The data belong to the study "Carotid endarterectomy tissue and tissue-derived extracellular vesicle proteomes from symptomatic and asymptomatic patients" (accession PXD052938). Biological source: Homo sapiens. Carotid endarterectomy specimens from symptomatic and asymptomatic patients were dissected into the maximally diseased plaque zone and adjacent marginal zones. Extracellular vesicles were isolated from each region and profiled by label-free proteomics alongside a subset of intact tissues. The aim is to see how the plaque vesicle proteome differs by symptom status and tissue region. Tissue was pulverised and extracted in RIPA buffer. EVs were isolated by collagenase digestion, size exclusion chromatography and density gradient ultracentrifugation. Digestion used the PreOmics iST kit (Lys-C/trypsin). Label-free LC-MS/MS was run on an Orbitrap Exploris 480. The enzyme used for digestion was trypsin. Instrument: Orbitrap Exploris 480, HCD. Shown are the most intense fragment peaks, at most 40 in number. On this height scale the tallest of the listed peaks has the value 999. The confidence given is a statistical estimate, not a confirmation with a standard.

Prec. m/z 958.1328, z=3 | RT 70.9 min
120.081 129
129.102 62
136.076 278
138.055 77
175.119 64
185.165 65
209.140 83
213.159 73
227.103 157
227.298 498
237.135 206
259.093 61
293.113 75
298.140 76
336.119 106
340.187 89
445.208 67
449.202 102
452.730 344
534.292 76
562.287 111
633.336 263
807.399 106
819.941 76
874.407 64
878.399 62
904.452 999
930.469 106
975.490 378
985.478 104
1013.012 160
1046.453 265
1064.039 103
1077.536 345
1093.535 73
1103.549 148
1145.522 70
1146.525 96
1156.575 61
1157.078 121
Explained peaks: [(175.119, "y1"), (807.399, "y7"), (904.452, "y8"), (452.730, "y8^2+"), (975.490, "y9"), (1103.549, "y10"), (237.135, "b2"), (633.336, "b6"), (930.469, "b9"), (1077.536, "b10"), (1156.575, "b11-H2O"), (209.140, "a2"), (227.103, "internal-PE"), (298.140, "internal-PEA"), (340.187, "internal-PEL"), (445.208, "internal-PEAF"), (449.202, "internal-YLGD"), (120.081, "imm(F)"), (136.076, "imm(Y)")]
Interpretation: HVPEAVPEAFPELYW[Trp->Kynurenin]QAPPSYLGDR
Probability: 35%
Also possible: something else (65%)
Precursor neutral mass: 2871.377 Da